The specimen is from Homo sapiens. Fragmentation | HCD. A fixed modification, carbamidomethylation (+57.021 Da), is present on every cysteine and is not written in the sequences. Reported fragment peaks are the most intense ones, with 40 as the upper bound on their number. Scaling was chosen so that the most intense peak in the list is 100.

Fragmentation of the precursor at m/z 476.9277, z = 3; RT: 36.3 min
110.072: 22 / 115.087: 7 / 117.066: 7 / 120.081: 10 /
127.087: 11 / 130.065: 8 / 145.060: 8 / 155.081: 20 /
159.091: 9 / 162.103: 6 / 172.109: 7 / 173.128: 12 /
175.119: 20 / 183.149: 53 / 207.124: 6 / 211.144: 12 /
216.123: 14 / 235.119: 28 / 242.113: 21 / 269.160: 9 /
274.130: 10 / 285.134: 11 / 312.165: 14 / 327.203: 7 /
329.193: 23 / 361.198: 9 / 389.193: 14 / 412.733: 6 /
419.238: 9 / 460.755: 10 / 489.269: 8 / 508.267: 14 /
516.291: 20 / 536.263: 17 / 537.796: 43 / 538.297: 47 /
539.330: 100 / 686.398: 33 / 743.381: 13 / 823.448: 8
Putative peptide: SGPLPGPHFPLPGR, almost certain
Modifications: none | Calculated mass: 1427.7674 Da | Backbone bonds with an ion: 9 of 13 | Neutral mass: 1427.761 Da
Identified fragments: 539.330: y5, 183.149: int PL-28, 538.297: y10^2 M+1, 537.796: y10^2, 686.398: y6, 235.119: int PH, 329.193: y3, 110.072: Imm-H, 242.113: b3, 155.081: int GP, 175.119: y1, 536.263: int PGPHF, 312.165: y3-17, 389.193: int PGPH, 743.381: b8, 211.144: int PL, 127.087: int GP-28, 285.134: int HF, 120.081: Imm-F, 460.755: y8^2, 145.060: b2, 489.269: y9^2, 117.066: a2, 207.124: int PH-28